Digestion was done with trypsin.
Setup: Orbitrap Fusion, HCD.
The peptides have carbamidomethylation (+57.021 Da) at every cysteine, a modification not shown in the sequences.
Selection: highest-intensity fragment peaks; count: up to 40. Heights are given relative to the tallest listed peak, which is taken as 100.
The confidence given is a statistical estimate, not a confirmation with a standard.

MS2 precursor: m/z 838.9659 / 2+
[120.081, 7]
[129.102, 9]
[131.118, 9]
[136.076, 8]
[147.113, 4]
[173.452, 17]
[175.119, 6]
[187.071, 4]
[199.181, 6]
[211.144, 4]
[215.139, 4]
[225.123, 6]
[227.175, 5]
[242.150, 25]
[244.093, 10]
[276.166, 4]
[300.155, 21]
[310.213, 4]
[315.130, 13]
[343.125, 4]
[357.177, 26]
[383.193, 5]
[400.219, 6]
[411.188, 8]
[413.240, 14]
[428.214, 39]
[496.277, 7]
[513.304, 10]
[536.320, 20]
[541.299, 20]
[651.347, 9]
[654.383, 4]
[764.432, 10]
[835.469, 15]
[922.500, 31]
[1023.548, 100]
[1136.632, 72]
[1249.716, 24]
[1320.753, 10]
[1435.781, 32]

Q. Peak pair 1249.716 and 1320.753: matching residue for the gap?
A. The step is 71.037; alanine (A) has residue mass 71.037 and matches it.

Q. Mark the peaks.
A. y1 +R (175.12), y2 +T (276.17), y4 +FI (536.32), y5 +D (651.35), y6 +L (764.43), y7 +A (835.47), y8 +S (922.50), y9 +T (1023.55), y10 +I (1136.63), y11 +L (1249.72), y12 +A (1320.75), y13 +D (1435.78), b2 +IQ (242.15), b3 +D (357.18), b4 +A (428.21), b5 +L (541.30), b6 +I (654.38), b2-NH3 (225.12), b4-NH3 (411.19), a4 (400.22), a5 (513.30), int DA (187.07), int LI-CO (199.18), int IT (215.14), int LI (227.18), int QD (244.09), int DAL (300.16), int QDA (315.13), int DALI (413.24), immonium F (120.08)

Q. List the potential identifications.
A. IQDALITSALDFITR, probability 99%